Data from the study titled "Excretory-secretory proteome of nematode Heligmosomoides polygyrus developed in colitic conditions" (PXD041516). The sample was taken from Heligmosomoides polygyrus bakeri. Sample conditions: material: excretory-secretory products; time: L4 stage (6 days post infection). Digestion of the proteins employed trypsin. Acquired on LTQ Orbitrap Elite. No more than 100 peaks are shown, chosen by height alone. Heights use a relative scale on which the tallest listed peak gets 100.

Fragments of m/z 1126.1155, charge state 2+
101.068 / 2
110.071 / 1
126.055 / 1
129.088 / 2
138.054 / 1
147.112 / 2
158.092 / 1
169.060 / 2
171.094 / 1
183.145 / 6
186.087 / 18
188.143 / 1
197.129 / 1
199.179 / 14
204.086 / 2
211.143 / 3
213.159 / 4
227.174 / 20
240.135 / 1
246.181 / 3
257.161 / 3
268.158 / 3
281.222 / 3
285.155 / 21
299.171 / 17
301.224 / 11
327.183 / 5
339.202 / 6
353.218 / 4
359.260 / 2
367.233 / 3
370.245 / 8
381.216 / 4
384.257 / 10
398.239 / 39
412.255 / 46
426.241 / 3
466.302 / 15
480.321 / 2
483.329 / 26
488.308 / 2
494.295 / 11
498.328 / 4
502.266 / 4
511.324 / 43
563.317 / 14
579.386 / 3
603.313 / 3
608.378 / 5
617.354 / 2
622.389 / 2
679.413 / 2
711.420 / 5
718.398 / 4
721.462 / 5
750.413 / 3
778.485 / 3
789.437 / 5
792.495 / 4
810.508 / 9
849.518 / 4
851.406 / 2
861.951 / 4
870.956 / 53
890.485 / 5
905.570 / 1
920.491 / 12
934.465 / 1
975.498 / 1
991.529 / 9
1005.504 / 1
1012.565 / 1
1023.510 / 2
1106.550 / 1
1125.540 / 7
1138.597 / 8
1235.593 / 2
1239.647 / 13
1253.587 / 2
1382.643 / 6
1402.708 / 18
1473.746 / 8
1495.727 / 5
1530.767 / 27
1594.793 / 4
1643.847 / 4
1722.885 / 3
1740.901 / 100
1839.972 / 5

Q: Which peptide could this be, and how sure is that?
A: {"LIGQVPIGAYTFTTATQ(deam)EIVK": 0.99}

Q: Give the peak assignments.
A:
* 1740.901 = y16+
* 870.956 = y16++
* 412.255 = b4+
* 511.324 = b5+
* 398.239 = internal IGQV
* 1530.767 = y14+
* 483.329 = a5+
* 285.155 = internal GQV
* 227.174 = b2+
* 186.087 = internal GQ
* 1402.708 = y12+
* 299.171 = internal IGQ
* 199.179 = a2+
* 1239.647 = y11+
* 920.491 = y17++
* 494.295 = b5-NH3+
* 384.257 = a4+
* 991.529 = y9+
* 1138.597 = y10+
* 1473.746 = y13+
* 339.202 = internal PIGA
* 890.485 = y8+
* 789.437 = y7+
* 721.462 = b7+
* 1839.972 = y17+
* 608.378 = b6+
* 718.398 = y6+
* 1643.847 = y15+
* 213.159 = internal IV
* 861.951 = y16-H2O++
* 502.266 = internal PIGAY
* 849.518 = b9+
* 211.143 = internal PI
* 1722.885 = y16-H2O+
* 246.181 = y2+
* 367.233 = internal VPIG
* 603.313 = internal PIGAYT
* 778.485 = b8+
* 488.308 = y4+
* 147.112 = y1+
* 617.354 = y5+
* 197.129 = internal VP
* 158.092 = internal GQ-CO

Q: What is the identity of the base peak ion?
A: The ion y16+ accounts for m/z 1740.901: the last 16 residues (PIGAYTFTTATQEIVK), charge 1+.

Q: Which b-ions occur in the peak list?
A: b2, b4, b5, b6, b7, b8 and b9.

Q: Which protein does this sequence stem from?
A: Venom allergen/ancylostoma secreted protein-like 1 isoform 2 (G4XWW4), residues 357 to 377.